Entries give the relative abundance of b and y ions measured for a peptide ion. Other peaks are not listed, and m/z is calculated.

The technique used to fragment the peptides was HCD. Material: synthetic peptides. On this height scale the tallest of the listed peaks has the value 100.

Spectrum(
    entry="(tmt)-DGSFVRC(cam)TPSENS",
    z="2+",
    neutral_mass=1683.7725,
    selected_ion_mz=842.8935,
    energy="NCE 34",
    peak_mz=[106.050, 220.093, 345.197, 402.219, 436.167, 446.248, 489.251, 526.263, 533.220, 576.787, 636.319, 668.829, 733.351, 735.387, 790.372, 950.400, 1283.568, 1340.590],
    ab=[3, 8, 100, 9, 5, 22, 12, 11, 20, 15, 31, 15, 52, 26, 57, 9, 9, 42],
    annotation=["y1", "y2", "b1", "b2", "y4", "b6(2+)", "b3", "b7(2+)", "y5", "b8(2+)", "b4", "b10(2+)", "b11(2+)", "b5", "b12(2+)", "y8", "y11", "y12"]
)

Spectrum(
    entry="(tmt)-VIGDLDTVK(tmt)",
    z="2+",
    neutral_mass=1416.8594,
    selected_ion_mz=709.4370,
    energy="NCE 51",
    peak_mz=[329.239, 376.276, 442.323, 475.344, 499.344, 576.392, 614.371, 691.419, 727.455, 842.482],
    ab=[100, 41, 17, 10, 8, 10, 40, 2, 2, 10],
    annotation=["b1", "y1", "b2", "y2", "b3", "y3", "b4", "y4", "b5", "b6"]
)

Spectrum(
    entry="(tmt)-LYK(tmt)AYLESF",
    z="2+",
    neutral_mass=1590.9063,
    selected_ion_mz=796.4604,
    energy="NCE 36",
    peak_mz=[166.086, 253.118, 343.254, 382.161, 467.810, 506.318, 549.342, 605.884, 670.405, 713.921, 863.576, 934.613, 1086.603, 1097.676, 1210.760, 1249.667, 1339.803],
    ab=[9, 9, 24, 1, 42, 15, 100, 60, 94, 31, 10, 9, 9, 9, 4, 15, 2],
    annotation=["y1", "y2", "b1", "y3", "b4(2+)", "b2", "b5(2+)", "b6(2+)", "b7(2+)", "b8(2+)", "b3", "b4", "y7", "b5", "b6", "y8", "b7"]
)

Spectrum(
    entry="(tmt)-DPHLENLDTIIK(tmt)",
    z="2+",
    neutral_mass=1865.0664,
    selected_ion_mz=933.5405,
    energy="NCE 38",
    peak_mz=[345.197, 376.276, 442.250, 468.243, 489.360, 524.785, 579.309, 582.298, 602.444, 632.822, 692.393, 703.492, 712.919, 761.446, 818.518, 821.435, 931.603, 935.478, 1045.646, 1048.562, 1163.589, 1174.688, 1264.637, 1287.772, 1377.721, 1424.831, 1490.805, 1521.884],
    ab=[100, 57, 7, 6, 35, 2, 34, 5, 12, 2, 15, 35, 5, 15, 17, 12, 8, 8, 12, 5, 11, 14, 4, 12, 3, 2, 2, 12],
    annotation=["b1", "y1", "b2", "b6(2+)", "y2", "b7(2+)", "b3", "b8(2+)", "y3", "b9(2+)", "b4", "y4", "y10(2+)", "y11(2+)", "y5", "b5", "y6", "b6", "y7", "b7", "b8", "y8", "b9", "y9", "b10", "y10", "b11", "y11"]
)

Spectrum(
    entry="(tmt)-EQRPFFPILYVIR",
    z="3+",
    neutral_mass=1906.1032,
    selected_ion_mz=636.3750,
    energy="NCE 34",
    peak_mz=[175.119, 288.203, 322.190, 359.213, 387.271, 437.281, 444.250, 487.271, 510.816, 517.785, 550.335, 566.311, 622.853, 632.876, 643.372, 663.419, 679.395, 760.927, 774.956, 776.503, 810.461, 867.003, 873.556, 1034.562, 1264.745],
    ab=[100, 5, 88, 37, 6, 24, 13, 6, 6, 32, 13, 10, 41, 3, 8, 29, 67, 87, 47, 9, 69, 27, 62, 3, 18],
    annotation=["y1", "y2", "b3(2+)", "b1", "y3", "y7(2+)", "b5(2+)", "b2", "y8(2+)", "b6(2+)", "y4", "b7(2+)", "b8(2+)", "y10(2+)", "b3", "y5", "b9(2+)", "b10(2+)", "y12(2+)", "y6", "b11(2+)", "b12(2+)", "y7", "b6", "y10"]
)

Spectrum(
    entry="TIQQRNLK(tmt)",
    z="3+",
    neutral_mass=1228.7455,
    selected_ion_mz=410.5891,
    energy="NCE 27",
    peak_mz=[215.139, 376.276, 380.256, 444.285, 508.314, 564.856],
    ab=[5, 5, 2, 13, 100, 7],
    annotation=["b2", "y1", "y4(2+)", "y5(2+)", "y6(2+)", "y7(2+)"]
)

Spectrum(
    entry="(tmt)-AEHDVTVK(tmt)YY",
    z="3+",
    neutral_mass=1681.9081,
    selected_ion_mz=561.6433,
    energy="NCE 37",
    peak_mz=[284.158, 301.207, 341.672, 345.145, 391.206, 430.250, 441.730, 567.309, 669.893, 682.336, 702.402, 781.404, 801.471, 882.452, 902.518, 1001.587, 1116.614],
    ab=[28, 3, 100, 2, 9, 32, 5, 8, 2, 20, 25, 2, 13, 2, 20, 4, 1],
    annotation=["b3(2+)", "b1", "b4(2+)", "y2", "b5(2+)", "b2", "b6(2+)", "b3", "b8(2+)", "b4", "y3", "b5", "y4", "b6", "y5", "y6", "y7"]
)

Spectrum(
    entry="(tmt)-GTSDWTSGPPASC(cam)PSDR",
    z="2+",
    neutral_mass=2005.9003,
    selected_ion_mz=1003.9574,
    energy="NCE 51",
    peak_mz=[175.119, 287.192, 290.146, 377.178, 388.239, 474.231, 475.271, 590.298, 634.261, 721.293, 776.378, 792.331, 877.425, 964.457, 986.436, 1021.479],
    ab=[65, 26, 5, 1, 17, 14, 12, 100, 4, 2, 8, 1, 5, 2, 2, 3],
    annotation=["y1", "b1", "y2", "y3", "b2", "y4", "b3", "b4", "y5", "y6", "b5", "y7", "b6", "b7", "y9", "b8"]
)

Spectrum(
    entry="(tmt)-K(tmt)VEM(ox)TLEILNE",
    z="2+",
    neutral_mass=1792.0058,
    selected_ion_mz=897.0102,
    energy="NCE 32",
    peak_mz=[148.060, 262.103, 375.187, 532.315, 587.428, 588.857, 653.378, 686.497, 709.920, 766.462, 815.539, 823.484, 1176.706, 1305.749, 1418.833],
    ab=[2, 10, 3, 9, 5, 15, 100, 2, 42, 10, 3, 5, 2, 5, 2],
    annotation=["y1", "y2", "y3", "b5(2+)", "b1", "b6(2+)", "b7(2+)", "b2", "b8(2+)", "b9(2+)", "b3", "b10(2+)", "b6", "b7", "b8"]
)

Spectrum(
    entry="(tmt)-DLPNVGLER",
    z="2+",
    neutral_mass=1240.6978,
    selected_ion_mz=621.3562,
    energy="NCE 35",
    peak_mz=[175.119, 304.162, 344.193, 345.197, 392.719, 417.246, 458.281, 474.267, 555.334, 573.336, 669.377, 687.378, 768.445, 784.431, 825.467, 897.515, 938.551, 1067.593],
    ab=[87, 6, 4, 100, 2, 2, 51, 8, 3, 5, 28, 3, 10, 32, 22, 38, 7, 11],
    annotation=["y1", "y2", "y6(2+)", "b1", "y7(2+)", "y3", "b2", "y4", "b3", "y5", "b4", "y6", "b5", "y7", "b6", "y8", "b7", "b8"]
)

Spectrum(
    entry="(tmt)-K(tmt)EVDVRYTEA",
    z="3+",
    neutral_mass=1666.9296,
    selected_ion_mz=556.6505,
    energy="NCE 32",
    peak_mz=[294.218, 358.739, 408.273, 465.787, 515.321, 593.371, 738.378, 853.405, 952.473, 1081.516],
    ab=[4, 10, 6, 100, 8, 2, 80, 5, 5, 6],
    annotation=["b1(2+)", "b2(2+)", "b3(2+)", "b4(2+)", "b5(2+)", "b6(2+)", "y6", "y7", "y8", "y9"]
)

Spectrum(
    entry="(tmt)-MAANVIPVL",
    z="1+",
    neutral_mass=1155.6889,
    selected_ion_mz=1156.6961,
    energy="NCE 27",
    peak_mz=[328.223, 361.211, 432.248, 503.285, 617.328, 716.396, 829.480, 926.533, 1025.602],
    ab=[2, 2, 2, 5, 9, 40, 100, 1, 7],
    annotation=["y3", "b1", "b2", "b3", "b4", "b5", "b6", "b7", "b8"]
)

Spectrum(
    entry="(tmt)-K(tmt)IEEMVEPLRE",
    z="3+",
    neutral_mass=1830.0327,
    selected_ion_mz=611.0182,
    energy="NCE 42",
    peak_mz=[148.060, 294.218, 304.162, 350.760, 415.281, 417.246, 479.802, 514.298, 545.323, 587.428, 594.857, 643.341, 659.378, 707.904, 742.409, 764.446, 829.555, 873.450, 958.597, 1002.492, 1089.638, 1131.535, 1244.619],
    ab=[16, 31, 10, 17, 47, 5, 100, 79, 93, 10, 46, 16, 56, 6, 10, 7, 5, 23, 11, 19, 10, 7, 7],
    annotation=["y1", "b1(2+)", "y2", "b2(2+)", "b3(2+)", "y3", "b4(2+)", "y4", "b5(2+)", "b1", "b6(2+)", "y5", "b7(2+)", "b8(2+)", "y6", "b9(2+)", "b3", "y7", "b4", "y8", "b5", "y9", "y10"]
)

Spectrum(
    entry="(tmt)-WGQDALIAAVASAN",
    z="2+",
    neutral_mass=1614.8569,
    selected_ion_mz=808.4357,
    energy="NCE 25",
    peak_mz=[204.098, 362.167, 532.273, 603.310, 716.357, 1013.562, 1084.599, 1254.704, 1412.774],
    ab=[43, 22, 13, 4, 13, 48, 100, 35, 4],
    annotation=["y2", "y4", "y6", "y7", "b4", "b7", "b8", "b10", "b12"]
)